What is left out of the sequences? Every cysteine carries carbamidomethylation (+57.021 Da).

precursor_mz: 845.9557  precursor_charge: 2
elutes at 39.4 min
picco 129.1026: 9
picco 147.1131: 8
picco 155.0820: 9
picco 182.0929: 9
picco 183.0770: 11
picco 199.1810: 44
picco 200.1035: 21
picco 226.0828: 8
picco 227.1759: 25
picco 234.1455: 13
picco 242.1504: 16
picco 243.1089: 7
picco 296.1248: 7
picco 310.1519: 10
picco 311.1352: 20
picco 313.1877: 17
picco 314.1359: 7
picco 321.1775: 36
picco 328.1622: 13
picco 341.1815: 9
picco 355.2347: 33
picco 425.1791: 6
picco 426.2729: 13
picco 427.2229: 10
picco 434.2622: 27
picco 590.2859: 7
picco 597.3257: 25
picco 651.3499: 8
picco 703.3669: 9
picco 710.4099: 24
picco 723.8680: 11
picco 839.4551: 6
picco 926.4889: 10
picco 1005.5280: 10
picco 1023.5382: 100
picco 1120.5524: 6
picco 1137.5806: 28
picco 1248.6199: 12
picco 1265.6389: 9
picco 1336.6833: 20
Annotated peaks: y1 +K (147.1131), y2 +S (234.1455), y3 +S (321.1775), y4 +L (434.2622), y5 +Y (597.3257), y6 +L (710.4099), y7 +E (839.4551), y8 +S (926.4889), y9 +P (1023.5382), y10 +N (1137.5806), y11 +Q (1265.6389), y12 +A (1336.6833), b2 +LL (227.1759), b3 +Q (355.2347), b4 +A (426.2729), y1-H2O (129.1026), y9-H2O (1005.5280), y10-NH3 (1120.5524), y11-NH3 (1248.6199), y13-H2O^2 (723.8680), b6-NH3 (651.3499), a2 (199.1810), int. QA (200.1035), int. LQ (242.1504), int. QN (243.1089), int. PSE-H2O (296.1248), int. LQA (313.1877), int. PSE (314.1359), int. QAQ (328.1622), int. PSEL (427.2229), int. PSELY (590.2859), int. PSELYL (703.3669)
Ranked matches:
  LLQAQNPSELYLSSK: 99%
PTMs: none; Elemental formula: C75H123N19O25; Calculated mass: 1689.8938 Da; Precursor error: +1.8 ppm; Matched intensity: 88%; Backbone bonds with an ion: 13 of 14; Source protein: BAG family molecular chaperone regulator 5 (BAG5, Q9UL15); Organism: Homo sapiens; Measured neutral mass: 1689.897 Da

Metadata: The biological source of the sample is Homo sapiens. How were the ions fragmented? By HCD.